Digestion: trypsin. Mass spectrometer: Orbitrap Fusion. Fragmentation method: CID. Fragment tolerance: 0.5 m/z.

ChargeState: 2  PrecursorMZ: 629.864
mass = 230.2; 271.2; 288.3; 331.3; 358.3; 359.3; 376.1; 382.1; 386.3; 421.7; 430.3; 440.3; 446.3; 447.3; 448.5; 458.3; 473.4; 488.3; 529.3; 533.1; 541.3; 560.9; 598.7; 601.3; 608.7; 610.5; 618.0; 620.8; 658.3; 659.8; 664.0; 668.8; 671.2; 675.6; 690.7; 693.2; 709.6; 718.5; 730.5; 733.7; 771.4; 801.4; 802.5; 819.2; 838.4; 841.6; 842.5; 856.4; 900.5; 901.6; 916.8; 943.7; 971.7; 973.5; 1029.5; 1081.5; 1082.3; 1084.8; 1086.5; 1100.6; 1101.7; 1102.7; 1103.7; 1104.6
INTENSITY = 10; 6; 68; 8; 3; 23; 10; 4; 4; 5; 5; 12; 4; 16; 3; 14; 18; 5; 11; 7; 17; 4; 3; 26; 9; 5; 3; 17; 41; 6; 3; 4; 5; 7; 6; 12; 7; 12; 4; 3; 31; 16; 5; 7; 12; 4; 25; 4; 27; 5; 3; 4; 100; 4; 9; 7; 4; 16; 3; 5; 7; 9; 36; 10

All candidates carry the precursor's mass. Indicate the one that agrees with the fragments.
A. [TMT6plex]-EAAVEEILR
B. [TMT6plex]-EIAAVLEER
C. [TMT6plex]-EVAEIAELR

[TMT6plex]-EVAEIAELR (C). b and y ion matches: 7 for A, 4 for B and 14 for C.

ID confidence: firm, 99%
Assignments: 288.3 = y2; 488.3 = y4; 601.3 = y5; 730.5 = y6; 801.4 = y7; 900.5 = y8; 359.3 = b1; 458.3 = b2; 529.3 = b3; 658.3 = b4; 771.4 = b5; 842.5 = b6; 271.2 = y2-NH3; 440.3 = b2-H2O; 331.3 = a1; 430.3 = a2; 620.8 = parent-H2O 2+; 802.5 = y7 iso1; 901.6 = y8 iso1